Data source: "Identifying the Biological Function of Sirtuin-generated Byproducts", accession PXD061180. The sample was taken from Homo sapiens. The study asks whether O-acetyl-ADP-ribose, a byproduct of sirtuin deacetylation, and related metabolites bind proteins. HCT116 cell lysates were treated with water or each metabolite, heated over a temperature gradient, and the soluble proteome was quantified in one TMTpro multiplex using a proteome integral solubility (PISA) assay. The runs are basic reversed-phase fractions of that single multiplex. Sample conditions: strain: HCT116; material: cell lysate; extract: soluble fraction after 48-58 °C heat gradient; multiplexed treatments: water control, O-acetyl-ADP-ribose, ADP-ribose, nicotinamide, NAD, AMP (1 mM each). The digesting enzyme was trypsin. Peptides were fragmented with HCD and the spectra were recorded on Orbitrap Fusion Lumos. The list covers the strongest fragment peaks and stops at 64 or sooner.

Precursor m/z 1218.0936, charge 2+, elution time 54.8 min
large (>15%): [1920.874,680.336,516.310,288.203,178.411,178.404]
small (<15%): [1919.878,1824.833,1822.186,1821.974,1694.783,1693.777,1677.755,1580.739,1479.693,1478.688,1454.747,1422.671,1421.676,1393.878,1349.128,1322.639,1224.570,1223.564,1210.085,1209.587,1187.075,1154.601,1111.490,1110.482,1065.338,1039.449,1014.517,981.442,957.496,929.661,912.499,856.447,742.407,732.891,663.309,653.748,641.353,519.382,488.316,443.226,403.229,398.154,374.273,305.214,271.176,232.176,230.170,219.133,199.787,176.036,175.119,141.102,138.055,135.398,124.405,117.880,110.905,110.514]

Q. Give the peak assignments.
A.
175.119: y1
271.176: y2-NH3
288.203: y2
305.214: whole tag
374.273: a1
403.229: y3
488.316: a2
516.310: b2
663.309: y5-NH3
680.336: y5
742.407: b4
856.447: b5
957.496: b6
981.442: y7
1014.517: b7
1110.482: y8
1111.490: y8+i
1209.587: precursor-NH3^2
1223.564: y9
1224.570: y9+i
1421.676: y11
1454.747: b11
1478.688: y12
1479.693: y12+i
1693.777: y14
1919.878: y16

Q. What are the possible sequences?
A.
1. [+304.2071]-PNPENTGPTLEWDNYDLR: confident

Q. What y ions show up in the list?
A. y1, y2, y3, y5, y7, y8, y9, y11, y12, y14 and y16.